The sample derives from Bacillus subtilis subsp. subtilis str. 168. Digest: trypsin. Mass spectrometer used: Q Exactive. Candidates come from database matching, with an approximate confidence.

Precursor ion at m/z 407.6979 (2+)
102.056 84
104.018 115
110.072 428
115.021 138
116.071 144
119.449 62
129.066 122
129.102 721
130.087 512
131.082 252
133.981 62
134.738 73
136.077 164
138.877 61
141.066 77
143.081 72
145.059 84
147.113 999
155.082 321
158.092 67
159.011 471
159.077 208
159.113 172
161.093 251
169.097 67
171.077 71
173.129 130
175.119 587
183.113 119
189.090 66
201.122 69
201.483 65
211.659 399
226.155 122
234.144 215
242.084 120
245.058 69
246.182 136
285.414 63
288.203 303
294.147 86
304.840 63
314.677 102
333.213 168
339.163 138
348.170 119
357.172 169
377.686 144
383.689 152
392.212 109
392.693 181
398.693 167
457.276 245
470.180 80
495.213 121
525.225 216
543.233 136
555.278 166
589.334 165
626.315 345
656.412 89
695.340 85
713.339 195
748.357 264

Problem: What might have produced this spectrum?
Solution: TSAYSASK
Reliability: 90%

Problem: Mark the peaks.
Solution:
147.113 y1
234.144 y2
392.212 y4
555.278 y5
626.315 y6
713.339 y7
357.172 y7++
189.090 b2
129.102 y1-H2O
130.087 y1-NH3
695.340 y7-H2O
348.170 y7-H2O++
171.077 b2-H2O
161.093 a2
398.693 parent-H2O++
136.077 immonium Y